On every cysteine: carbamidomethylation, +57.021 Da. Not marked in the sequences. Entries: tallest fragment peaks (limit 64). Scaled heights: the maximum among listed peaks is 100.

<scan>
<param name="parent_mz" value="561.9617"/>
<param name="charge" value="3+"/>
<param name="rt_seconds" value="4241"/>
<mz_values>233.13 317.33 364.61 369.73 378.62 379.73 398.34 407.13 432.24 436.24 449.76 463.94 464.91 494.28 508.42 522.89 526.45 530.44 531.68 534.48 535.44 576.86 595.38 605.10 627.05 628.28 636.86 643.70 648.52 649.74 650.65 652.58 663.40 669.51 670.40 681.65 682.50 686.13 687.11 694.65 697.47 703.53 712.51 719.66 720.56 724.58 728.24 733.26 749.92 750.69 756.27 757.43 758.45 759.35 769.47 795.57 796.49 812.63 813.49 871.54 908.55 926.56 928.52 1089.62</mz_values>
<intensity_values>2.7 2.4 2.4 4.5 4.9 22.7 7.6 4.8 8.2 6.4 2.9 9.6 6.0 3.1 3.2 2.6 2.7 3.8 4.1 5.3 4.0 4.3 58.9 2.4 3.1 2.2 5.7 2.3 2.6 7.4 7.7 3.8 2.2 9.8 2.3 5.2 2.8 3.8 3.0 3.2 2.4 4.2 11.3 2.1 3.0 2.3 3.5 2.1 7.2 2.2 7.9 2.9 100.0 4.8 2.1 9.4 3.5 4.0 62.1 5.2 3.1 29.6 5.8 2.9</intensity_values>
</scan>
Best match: LFQGQLS[-18.0106]GLYYDGLK (likely)
Neutral mass: 1682.863 Da
Identified fragments: 317.33 (y3), 379.73 (y6^2), 432.24 (y4), 436.24 (y7^2), 463.94 (b9^2), 595.38 (y5), 648.52 (y12^2), 669.51 (b6-18), 712.51 (y13^2), 758.45 (y6), 759.35 (y6+i), 769.47 (b14^2), 813.49 (b8), 871.54 (y7), 908.55 (b9-18), 926.56 (b9), 928.52 (y8), 1089.62 (b10)

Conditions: Organisms in this study: Mus musculus and Rattus norvegicus. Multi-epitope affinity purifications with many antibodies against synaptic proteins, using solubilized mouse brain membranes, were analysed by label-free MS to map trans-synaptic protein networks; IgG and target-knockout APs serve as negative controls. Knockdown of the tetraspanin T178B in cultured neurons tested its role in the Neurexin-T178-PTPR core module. Experimental condition: material: brain membrane fraction; treatment: affinity purification with anti-NRX3; method: Orbitrap Elite, CID top10. Digestion of the proteins employed trypsin. The data were collected using CID fragmentation. MS2 resolution: low (0.5 m/z tolerance).